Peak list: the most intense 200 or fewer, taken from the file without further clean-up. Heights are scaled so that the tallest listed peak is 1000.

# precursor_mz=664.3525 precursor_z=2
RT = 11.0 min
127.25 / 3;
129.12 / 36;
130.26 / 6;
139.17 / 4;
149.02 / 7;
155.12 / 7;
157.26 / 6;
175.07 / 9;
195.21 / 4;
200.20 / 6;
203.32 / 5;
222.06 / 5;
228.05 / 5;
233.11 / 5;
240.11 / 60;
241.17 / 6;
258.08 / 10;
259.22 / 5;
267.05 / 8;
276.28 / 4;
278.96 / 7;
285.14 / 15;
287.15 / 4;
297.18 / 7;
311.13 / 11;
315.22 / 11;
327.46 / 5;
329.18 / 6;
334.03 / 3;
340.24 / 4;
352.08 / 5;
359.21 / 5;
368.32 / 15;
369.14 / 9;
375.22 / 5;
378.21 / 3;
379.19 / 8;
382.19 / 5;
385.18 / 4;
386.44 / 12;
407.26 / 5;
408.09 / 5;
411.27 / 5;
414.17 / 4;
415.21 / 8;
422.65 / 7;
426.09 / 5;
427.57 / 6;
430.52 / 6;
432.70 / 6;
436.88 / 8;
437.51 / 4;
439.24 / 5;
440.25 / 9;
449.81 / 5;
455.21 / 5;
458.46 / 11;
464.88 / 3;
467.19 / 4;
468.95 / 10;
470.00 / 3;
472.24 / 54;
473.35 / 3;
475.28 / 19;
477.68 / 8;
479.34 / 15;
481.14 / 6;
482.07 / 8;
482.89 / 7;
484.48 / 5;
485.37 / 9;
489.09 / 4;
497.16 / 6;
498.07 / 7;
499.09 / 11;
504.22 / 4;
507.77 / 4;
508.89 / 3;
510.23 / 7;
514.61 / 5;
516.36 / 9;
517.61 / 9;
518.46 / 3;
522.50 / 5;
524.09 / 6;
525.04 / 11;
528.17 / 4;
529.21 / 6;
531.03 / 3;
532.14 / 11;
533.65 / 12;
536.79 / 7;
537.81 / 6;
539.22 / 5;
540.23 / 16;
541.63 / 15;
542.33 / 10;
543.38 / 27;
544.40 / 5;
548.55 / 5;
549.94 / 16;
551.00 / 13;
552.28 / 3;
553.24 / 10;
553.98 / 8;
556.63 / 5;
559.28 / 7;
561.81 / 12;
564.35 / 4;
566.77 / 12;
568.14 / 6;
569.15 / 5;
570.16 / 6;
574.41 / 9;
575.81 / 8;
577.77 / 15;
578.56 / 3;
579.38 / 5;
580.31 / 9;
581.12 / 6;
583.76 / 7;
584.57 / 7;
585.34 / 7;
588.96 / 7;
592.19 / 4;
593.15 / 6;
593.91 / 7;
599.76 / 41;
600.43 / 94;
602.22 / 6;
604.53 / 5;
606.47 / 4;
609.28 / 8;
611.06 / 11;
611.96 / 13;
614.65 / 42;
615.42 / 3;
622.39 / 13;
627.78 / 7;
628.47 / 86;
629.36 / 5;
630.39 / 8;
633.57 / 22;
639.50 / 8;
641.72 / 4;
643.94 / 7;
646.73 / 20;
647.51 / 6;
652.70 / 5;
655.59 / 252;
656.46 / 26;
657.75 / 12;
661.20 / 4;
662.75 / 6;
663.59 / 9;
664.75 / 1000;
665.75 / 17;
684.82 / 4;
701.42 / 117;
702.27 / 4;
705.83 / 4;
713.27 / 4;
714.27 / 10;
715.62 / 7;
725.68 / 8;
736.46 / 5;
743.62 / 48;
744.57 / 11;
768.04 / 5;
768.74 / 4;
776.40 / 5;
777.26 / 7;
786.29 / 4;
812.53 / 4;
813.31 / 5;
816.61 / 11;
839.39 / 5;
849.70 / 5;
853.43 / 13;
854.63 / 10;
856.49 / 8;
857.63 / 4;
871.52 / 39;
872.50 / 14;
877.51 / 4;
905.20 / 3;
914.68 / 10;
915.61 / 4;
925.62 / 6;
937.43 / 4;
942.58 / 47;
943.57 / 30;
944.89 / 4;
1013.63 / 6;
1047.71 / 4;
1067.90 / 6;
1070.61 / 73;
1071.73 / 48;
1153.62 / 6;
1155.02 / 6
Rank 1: EKGAAQEAAPVTR
Reliability: 99%
Elemental formula: C55H94N18O20 | Monoisotopic mass: 1326.6892 Da | Precursor mass error: +1.0 ppm | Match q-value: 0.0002 | Observed mass: 1326.690 Da | Residues whose order the peaks leave open: E7-A8, P10-T12
Identified fragments:
* 655.59 = parent-H2O²⁺
* 1070.61 = y11
* 240.11 = b2-H2O
* 743.62 = y7
* 1071.73 = y11 isotope
* 942.58 = y9
* 599.76 = y12²⁺
* 871.52 = y8
* 943.57 = y9 isotope
* 543.38 = y5
* 368.32 = b4-H2O
* 872.50 = y8 isotope
* 315.22 = b3
* 744.57 = y7 isotope
* 440.25 = b5-NH3
* 856.49 = b9
* 297.18 = b3-H2O
* 585.34 = b6
* 1153.62 = b12
* 1013.63 = y10
* 544.40 = y5 isotope
* 857.63 = b9 isotope

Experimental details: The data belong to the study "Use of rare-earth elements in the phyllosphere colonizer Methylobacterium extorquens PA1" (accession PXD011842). Species: Methylorubrum extorquens PA1. Sample conditions: strain: PA1; material: bacterial cells. The sample was digested using trypsin. Setup: Orbitrap Fusion, HCD. The fragment scans are low resolution (about ±0.5 m/z).